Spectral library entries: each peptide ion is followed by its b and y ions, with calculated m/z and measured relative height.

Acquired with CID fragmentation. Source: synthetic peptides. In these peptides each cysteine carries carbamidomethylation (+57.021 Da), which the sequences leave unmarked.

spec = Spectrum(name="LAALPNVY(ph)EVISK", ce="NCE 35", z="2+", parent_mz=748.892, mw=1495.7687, m_z=[1128.534,564.770,621.312,256.166,656.831,369.250,818.370,1241.618,692.350,1031.481,1263.638,679.414,917.438,1312.655,1150.554], rel=[100,49,28,12,12,9,6,6,3,3,3,2,2,2,1], ion=["y9","y9^2+","y10^2+","b3","y11^2+","b4","y6","y10","y12^2+","y8","b11","b7","y7","y11","b10"])

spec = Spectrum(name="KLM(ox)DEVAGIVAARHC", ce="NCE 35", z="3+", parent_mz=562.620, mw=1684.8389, m_z=[614.283,713.351,754.406,860.418,543.246,779.379,973.502,357.179,685.877,722.837,487.255,307.645,472.209,732.360,442.232,179.048,504.249,649.320,527.285,536.789,591.806,803.397,316.107,883.457,477.751,413.721,633.291,430.713,826.435,1072.571,272.126,954.494,242.186,389.222,402.202,572.308,607.826,317.149], rel=[100,63,61,55,50,46,40,33,25,19,16,14,13,13,12,11,10,10,9,9,9,9,7,7,6,5,5,4,4,4,3,3,2,2,2,2,2,1], ion=["y5","y6","b14^2+","b8","y4","y14^2+","b9","y6^2+","b13^2+","y13^2+","b9^2+","y5^2+","y3","b6","y8^2+","y1","b4","y12^2+","y10^2+","b10^2+","y11^2+","b7","y2","y8","y9^2+","y7^2+","b5","b8^2+","y7","b10","y4^2+","y9","b2","b3","b7^2+","b11^2+","b12^2+","b5^2+"])

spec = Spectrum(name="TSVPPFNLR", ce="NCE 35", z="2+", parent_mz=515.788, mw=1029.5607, m_z=[372.214,743.420,421.748,288.203,646.367,842.488], rel=[100,46,18,4,4,2], ion=["y6^2+","y6","y7^2+","y2","y5","y7"])

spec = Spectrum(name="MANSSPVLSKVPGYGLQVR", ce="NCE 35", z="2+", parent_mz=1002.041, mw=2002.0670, m_z=[889.489,1114.593,988.557,1203.684,1512.890,756.948,1116.652,1316.769,800.397,572.352,901.002,1015.524,634.837,606.326,887.429,792.436,843.981,936.521,1415.837,402.246,687.313,735.415,1431.730], rel=[100,35,22,22,16,14,14,12,7,5,5,5,4,3,3,2,2,2,2,1,1,1,1], ion=["y8","b11","y9","y11","y14","y14^2+","y10","y12","b8","y5","y17^2+","b10","b13^2+","b12^2+","b9","y7","y16^2+","y18^2+","y13","y3","b7","y6","b14"])

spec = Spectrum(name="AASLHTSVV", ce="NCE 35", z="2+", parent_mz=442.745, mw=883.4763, m_z=[767.405,384.206,742.409,668.336,217.155,371.708,480.257,143.081,405.234,542.293,655.377,407.227,581.304,230.114,334.672], rel=[100,43,31,13,8,7,7,6,4,3,3,2,2,1,1], ion=["b8","b8^2+","y7","b7","y2","y7^2+","b5","b2","y4","y5","y6","y8^2+","b6","b3","b7^2+"])

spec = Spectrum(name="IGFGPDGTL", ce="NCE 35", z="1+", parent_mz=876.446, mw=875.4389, m_z=[502.251,559.272,706.341,587.282,745.352,644.304,763.362,472.255,375.203,405.198], rel=[100,77,48,38,30,17,16,4,3,2], ion=["y5","y6","y7","b6","b8","b7","y8","b5","b4","y4"])

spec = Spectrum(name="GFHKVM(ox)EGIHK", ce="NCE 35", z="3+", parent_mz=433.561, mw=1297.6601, m_z=[576.785,415.215,470.251,199.132,583.320,147.113,730.355,285.163,547.792,358.681,454.277,569.319,621.327,365.681,397.256,508.255,227.642,451.713,1015.503,284.172,342.156,235.629,829.424], rel=[100,27,18,10,10,7,7,6,6,5,5,5,5,4,4,4,3,3,3,2,2,1,1], ion=["b10^2+","y7^2+","b4","y3^2+","y5","y1","y6","b5^2+","y9^2+","b6^2+","y4","b5","y10^2+","y6^2+","y3","b9^2+","y4^2+","b8^2+","b9","y2","b3","b4^2+","y7"])

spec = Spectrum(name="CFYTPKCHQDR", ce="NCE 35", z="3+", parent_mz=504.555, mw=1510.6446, m_z=[602.780,471.170,521.248,308.106,676.314,669.270,555.263,418.204,422.198,358.151,175.119,715.294,290.146,572.217,278.135,547.731,611.760,940.442,843.389], rel=[100,57,27,13,12,9,8,6,6,5,4,4,3,3,2,2,2,2,1], ion=["y9^2+","b3","y8^2+","b2","y10^2+","b5","y4","y3","y6^2+","y5^2+","y1","y5","y2","b4","y4^2+","b8^2+","b9^2+","y7","y6"])